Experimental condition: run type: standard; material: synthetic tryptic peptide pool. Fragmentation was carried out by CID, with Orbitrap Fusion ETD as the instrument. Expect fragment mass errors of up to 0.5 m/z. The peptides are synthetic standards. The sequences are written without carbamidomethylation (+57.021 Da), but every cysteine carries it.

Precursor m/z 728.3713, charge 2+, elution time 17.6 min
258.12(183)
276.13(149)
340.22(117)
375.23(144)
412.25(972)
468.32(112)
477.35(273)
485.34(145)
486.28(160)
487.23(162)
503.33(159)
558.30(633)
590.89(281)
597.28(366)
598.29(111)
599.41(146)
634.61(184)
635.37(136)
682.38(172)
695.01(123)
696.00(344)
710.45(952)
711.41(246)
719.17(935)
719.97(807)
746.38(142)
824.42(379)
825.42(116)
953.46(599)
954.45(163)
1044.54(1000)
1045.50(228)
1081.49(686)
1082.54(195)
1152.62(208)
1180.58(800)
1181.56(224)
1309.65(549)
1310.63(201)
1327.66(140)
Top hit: [Delta:H(2)C(2)]-RGGDGQINEQVEK, probable, 85% or something unlisted, unlikely, 15%
Modified residues: an acetaldehyde adduct on the N-terminus
Intensity explained: 79%
Backbone bonds with an ion: 8 of 12
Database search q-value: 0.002
Precursor neutral mass: 1454.728 Da
Residues whose order the peaks leave open: R1-D4, G5-Q6
Annotation: 1044.54 [y(9)], 412.25 [b(4)], 710.45 [b(7)], 719.17 [precursor-H2O++], 1180.58 [b(11)], 1081.49 [b(10)], 953.46 [b(9)], 1309.65 [b(12)], 824.42 [b(8)], 597.28 [b(6)], 590.89 [b(11)++], 477.35 [b(9)++], 711.41 [b(7) isotope], 1045.50 [y(9) isotope], 1181.56 [b(11) isotope], 1152.62 [a(11)], 1310.63 [b(12) isotope], 1082.54 [b(10) isotope], 258.12 [y(2)-H2O], 682.38 [a(7)], 954.45 [b(9) isotope], 486.28 [y(4)-NH3], 503.33 [y(4)], 276.13 [y(2)], 485.34 [y(4)-H2O or y(8)-H2O++], 375.23 [y(3)], 746.38 [y(6)], 825.42 [b(8) isotope], 598.29 [b(6) isotope]